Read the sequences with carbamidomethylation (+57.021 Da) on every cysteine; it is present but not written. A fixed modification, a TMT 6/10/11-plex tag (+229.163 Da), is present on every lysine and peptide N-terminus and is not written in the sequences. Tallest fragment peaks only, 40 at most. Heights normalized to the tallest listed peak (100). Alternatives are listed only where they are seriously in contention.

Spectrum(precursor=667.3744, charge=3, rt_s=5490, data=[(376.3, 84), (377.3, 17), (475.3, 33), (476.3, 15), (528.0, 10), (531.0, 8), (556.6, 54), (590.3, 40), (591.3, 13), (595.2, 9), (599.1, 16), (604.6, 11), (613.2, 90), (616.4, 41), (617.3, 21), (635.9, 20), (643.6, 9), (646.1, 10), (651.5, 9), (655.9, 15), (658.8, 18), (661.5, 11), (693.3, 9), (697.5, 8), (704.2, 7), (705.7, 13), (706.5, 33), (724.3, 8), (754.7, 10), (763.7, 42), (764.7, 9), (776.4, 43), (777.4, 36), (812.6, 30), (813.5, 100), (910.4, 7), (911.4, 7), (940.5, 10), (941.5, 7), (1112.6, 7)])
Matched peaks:
mz,ion
376.3,y1 +K
475.3,y2 +V
590.3,y3 +D
776.4,y5 +DA
531.0,y8²⁺ +NGI
595.2,y9²⁺ +Q
693.3,y11²⁺ +PV
616.4,b4
812.6,b6 +PV
940.5,b7 +Q
528.0,b8²⁺ +N
556.6,b9²⁺ +G
613.2,b10²⁺ +I
705.7,b12²⁺ +DA
763.7,b13²⁺ +D
377.3,y1 13C
591.3,y3 13C
617.3,b4 13C
941.5,b7 13C
Ranked matches:
  TN(deam)GLPVQNGIDADVK (90%)
Elemental formula: C81[13C]8H148N20[15N]2O29 | Calculated mass: 1999.0992 Da | Precursor mass error: +1.1 ppm | Bond coverage: 9 of 14 | From protein: Pumilio homolog 1 (PUM1, Q14671) | Location: 279-293 | Measured neutral mass: 1999.101 Da

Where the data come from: The sample was taken from Homo sapiens. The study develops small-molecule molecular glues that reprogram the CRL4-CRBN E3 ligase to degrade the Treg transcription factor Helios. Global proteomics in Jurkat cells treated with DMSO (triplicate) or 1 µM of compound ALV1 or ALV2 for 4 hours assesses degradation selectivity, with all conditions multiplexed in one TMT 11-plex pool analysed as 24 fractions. Experimental condition: run type: fraction series; strain: Jurkat; material: cells; health: T-cell acute lymphoblastic leukemia cell line; time: 4 hours; tmt channels: vehicle (DMSO) x3, ALV1 1 µM, ALV2 1 µM; fraction: 4. The enzyme used for digestion was trypsin. Acquisition: CID on Orbitrap Fusion Lumos. Fragments were measured at unit resolution, so match them within 0.5 m/z.